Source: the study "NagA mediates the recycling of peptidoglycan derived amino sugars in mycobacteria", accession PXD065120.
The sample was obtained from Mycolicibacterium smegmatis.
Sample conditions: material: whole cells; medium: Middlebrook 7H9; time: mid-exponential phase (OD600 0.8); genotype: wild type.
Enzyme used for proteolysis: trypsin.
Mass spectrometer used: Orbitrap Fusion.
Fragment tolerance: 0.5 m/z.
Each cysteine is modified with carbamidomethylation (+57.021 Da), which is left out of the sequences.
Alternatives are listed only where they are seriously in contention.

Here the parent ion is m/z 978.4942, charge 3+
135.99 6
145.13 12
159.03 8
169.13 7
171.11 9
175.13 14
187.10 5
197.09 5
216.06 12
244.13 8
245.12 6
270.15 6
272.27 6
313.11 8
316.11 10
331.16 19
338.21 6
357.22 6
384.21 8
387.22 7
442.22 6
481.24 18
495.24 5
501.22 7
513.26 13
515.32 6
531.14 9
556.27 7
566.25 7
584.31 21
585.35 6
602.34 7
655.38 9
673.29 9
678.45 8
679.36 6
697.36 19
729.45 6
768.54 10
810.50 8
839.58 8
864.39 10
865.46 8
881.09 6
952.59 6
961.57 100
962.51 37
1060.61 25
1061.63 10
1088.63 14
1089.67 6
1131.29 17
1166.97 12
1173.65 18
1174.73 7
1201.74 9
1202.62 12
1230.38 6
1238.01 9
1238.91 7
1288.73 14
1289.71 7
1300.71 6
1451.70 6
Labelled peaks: 175.13 [y1 +R]; 387.22 [y3 +IV]; 515.32 [y4 +Q]; 678.45 [y5 +Y]; 864.39 [y7 +GE]; 961.57 [y8 +P]; 481.24 [y8²⁺]; 1060.61 [y9 +V]; 1173.65 [y10 +I]; 1288.73 [y11 +D]; 1451.70 [y12 +Y]; 839.58 [y14²⁺ +LL]; 1131.29 [y19²⁺]; 1166.97 [y20²⁺ +A]; 1202.62 [y21²⁺ +A]; 1238.01 [y22²⁺ +A]; 145.13 [b2 +SG]; 216.06 [b3 +A]; 331.16 [b4 +D]; 531.14 [b6 +EA]; 602.34 [b7 +A]; 673.29 [b8 +A]; 881.09 [b17²⁺]; 313.11 [b4-H2O]; 442.22 [b5-H2O]; 513.26 [b6-H2O]; 584.31 [b7-H2O]; 655.38 [b8-H2O]; 135.99 [Imm-Y]; 585.35 [b7-H2O M+1]; 962.51 [y8 M+1]; 1061.63 [y9 M+1]; 1174.73 [y10 M+1]; 1289.71 [y11 M+1]
Peptide call: SGADEAAAPVYSHLLYDIVPGEYQIVR
Assignment confidence: firm
Calculated mass: 2932.4607 Da | Precursor mass error: +0.0 ppm | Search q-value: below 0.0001 | Organism: Mycolicibacterium smegmatis